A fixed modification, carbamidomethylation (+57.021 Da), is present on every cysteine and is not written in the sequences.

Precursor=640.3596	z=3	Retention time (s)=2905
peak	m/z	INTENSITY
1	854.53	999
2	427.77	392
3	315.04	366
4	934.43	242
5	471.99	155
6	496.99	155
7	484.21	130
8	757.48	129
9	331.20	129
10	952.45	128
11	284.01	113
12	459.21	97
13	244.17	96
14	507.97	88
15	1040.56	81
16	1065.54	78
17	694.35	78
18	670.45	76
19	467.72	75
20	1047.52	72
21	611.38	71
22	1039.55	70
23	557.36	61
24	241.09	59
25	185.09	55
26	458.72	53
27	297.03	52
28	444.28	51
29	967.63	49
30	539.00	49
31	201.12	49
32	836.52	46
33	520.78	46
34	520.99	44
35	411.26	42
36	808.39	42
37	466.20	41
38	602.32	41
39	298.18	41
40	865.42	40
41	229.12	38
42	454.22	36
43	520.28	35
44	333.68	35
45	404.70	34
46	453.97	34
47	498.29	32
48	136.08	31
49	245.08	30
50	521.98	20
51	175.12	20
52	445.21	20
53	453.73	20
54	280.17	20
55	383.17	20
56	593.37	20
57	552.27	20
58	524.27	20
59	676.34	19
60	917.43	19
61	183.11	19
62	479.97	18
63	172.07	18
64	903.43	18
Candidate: GSTHTPINGSLPSLLLSPK (confidence 99%)
Mods: none
Calculated mass: 1918.0524 Da
Share of listed intensity explained: 64%
Bond coverage: 13 of 18
Precursor neutral mass: 1918.057 Da
Ion assignments:
* 244.17 = y(2)
* 331.20 = y(3)
* 444.28 = y(4)
* 557.36 = y(5)
* 670.45 = y(6)
* 757.48 = y(7)
* 854.53 = y(8)
* 427.77 = y(8)^2
* 967.63 = y(9)
* 383.17 = b(4)
* 484.21 = b(5)
* 694.35 = b(7)
* 808.39 = b(8)
* 404.70 = b(8)^2
* 865.42 = b(9)
* 952.45 = b(10)
* 1065.54 = b(11)
* 836.52 = y(8)-18
* 466.20 = b(5)-18
* 676.34 = b(7)-18
* 934.43 = b(10)-18
* 467.72 = b(10)-18^2
* 1047.52 = b(11)-18
* 524.27 = b(11)-18^2
* 172.07 = int. NG
* 183.11 = int. SL-18
* 185.09 = int. PS
* 201.12 = int. SL
* 280.17 = int. SLP-18
* 298.18 = int. SLP
* 411.26 = int. LPSL
* 611.38 = int. PSLLLS

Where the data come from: Source species: Homo sapiens. Fragmentation: HCD.